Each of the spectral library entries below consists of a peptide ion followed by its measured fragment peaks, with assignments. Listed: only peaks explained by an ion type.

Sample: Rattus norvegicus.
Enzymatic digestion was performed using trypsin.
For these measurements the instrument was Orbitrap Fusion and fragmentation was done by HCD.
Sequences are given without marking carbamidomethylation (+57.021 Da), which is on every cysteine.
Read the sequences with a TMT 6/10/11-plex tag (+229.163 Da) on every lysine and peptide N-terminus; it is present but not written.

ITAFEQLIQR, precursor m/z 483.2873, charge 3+
120.0807 (828) immonium F
158.0923 (53) y1-NH3+
175.1189 (336) y1+
230.1701 (265) cleaved tag
242.1497 (85) int. QL
286.1509 (195) y2-NH3+
303.1776 (238) y2+
315.2594 (157) a1+
343.2545 (259) b1+
399.2351 (52) y3-NH3+
416.2616 (467) y3+
426.2918 (116) b2-H2O+
444.3022 (553) b2+
487.3444 (216) a3+
497.3287 (104) b3-H2O+
515.3393 (999) b3+
529.3454 (374) y4+
634.4125 (157) a4+
640.3772 (200) y5-NH3+
657.4039 (215) y5+
662.4073 (447) b4+
763.4545 (61) a5+
768.4363 (72) y6-H2O+
786.4459 (96) y6+
791.4496 (192) b5+
919.5080 (96) b6+
ID confidence: confident

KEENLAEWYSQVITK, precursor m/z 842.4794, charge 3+
136.0755 (133) immonium Y
159.0916 (429) immonium W
216.0978 (126) int. SQ
230.1700 (443) cleaved tag
315.1661 (53) int. SQV
358.7393 (80) b2++
376.2760 (337) y1+
423.2604 (194) b3++
477.3232 (630) y2+
480.2818 (734) b4++
536.8239 (534) b5++
572.3422 (648) b6++
587.4280 (81) b1+
590.4073 (512) y3+
636.8635 (999) b7++
689.4753 (254) y4+
716.4695 (50) b2+
729.9029 (133) b8++
800.5070 (51) y5-NH3+
817.5294 (72) y5+
845.5131 (63) b3+
904.5652 (178) y6+
959.5552 (225) b4+
1044.6431 (112) a5+
1067.6274 (53) y7+
1072.6373 (133) b5+
1143.6754 (147) b6+
1244.7242 (82) a7+
1272.7169 (203) b7+
ID confidence: confident

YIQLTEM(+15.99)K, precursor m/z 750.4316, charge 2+
230.1699 (999) cleaved tag
365.2386 (282) a1+
376.2759 (166) y1+
393.2337 (472) b1+
459.3126 (164) y2-CH4SO+
478.3222 (102) a2+
506.3172 (261) b2+
588.3548 (81) y3-CH4SO+
606.3812 (83) a3+
634.3758 (409) b3+
689.4026 (153) y4-CH4SO+
718.4312 (333) p-CH4SO++
747.4595 (129) b4+
802.4860 (94) y5-CH4SO+
848.5069 (114) b5+
930.5447 (83) y6-CH4SO+
949.5535 (50) a6+
977.5488 (70) b6+
1043.6274 (95) y7-CH4SO+
ID confidence: confident

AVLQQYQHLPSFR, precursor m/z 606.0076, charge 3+
120.0806 (165) immonium F
136.0755 (501) immonium Y
158.0922 (124) y1-NH3+
175.1187 (232) y1+
223.1552 (148) int. HL-CO
230.1700 (508) cleaved tag
251.1499 (76) int. HL
273.2122 (132) a1+
301.2073 (492) b1+
305.1606 (103) y2-NH3+
372.2812 (218) a2+
400.2758 (999) b2+
485.3646 (90) a3+
489.2455 (192) y4-NH3+
506.2720 (652) y4+
513.3600 (719) b3+
613.4235 (97) a4+
619.3557 (222) y5+
641.4186 (483) b4+
756.4146 (167) y6+
769.4766 (255) b5+
932.5391 (87) b6+
ID confidence: confident

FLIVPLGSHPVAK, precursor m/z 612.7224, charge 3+
169.1335 (147) int. VP-CO
183.1492 (101) int. PL-CO
197.1285 (43) int. VP
211.1441 (48) int. PL
230.1702 (397) cleaved tag
235.1190 (44) int. HP
268.1656 (102) int. PLG
322.2211 (43) y4++
349.2441 (80) a1+
355.1978 (36) int. PLGS
376.2763 (248) y1+
377.2392 (318) b1+
447.3130 (542) y2+
462.3284 (112) a2+
490.3230 (711) b2+
492.2567 (34) int. PLGSH
546.3817 (257) y3+
575.4120 (103) a3+
603.4070 (999) b3+
643.4342 (783) y4+
674.4805 (73) a4+
702.4751 (887) b4+
912.6119 (46) b6+
969.6329 (66) b7+
1038.6517 (32) b8-H2O+
1056.6639 (57) b8+
1134.6809 (28) y9+
ID confidence: confident